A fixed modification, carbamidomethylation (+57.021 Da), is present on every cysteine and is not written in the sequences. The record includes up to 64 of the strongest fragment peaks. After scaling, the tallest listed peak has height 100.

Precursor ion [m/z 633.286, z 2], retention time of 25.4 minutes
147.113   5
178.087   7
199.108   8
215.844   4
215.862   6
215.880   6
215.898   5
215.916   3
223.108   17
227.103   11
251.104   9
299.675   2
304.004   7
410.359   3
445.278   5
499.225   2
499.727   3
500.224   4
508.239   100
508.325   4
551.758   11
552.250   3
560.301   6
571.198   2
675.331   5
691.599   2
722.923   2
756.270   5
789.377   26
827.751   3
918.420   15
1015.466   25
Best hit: YSPENDDANIK
ID confidence: secure, 99%
Next best: none found
PTMs: none
Formula: C53H80N14O22
Protein match: Complex I assembly factor ACAD9, mitochondrial (acad9, Q1ED16)
Position in protein: 598-608
Precursor neutral mass: 1264.557 Da
Fragment matches:
508.239 y9++
789.377 y7
1015.466 y9
223.108 a2
918.420 y8
227.103 internal PE
551.758 y10++
251.104 b2
199.108 internal PE-CO
560.301 y5
445.278 y4
147.113 y1
675.331 y6
500.224 y9-NH3++ M+1
499.727 y9-NH3++
571.198 internal PENDD

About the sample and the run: Sample origin: Danio rerio. Experimental condition: material: photoreceptor outer segments (retina); genotype: bbs1 knockout; time: adult, 5 months; extract: sucrose gradient enriched outer segments. The protease here was trypsin. Spectra were recorded on Q Exactive HF using HCD fragmentation.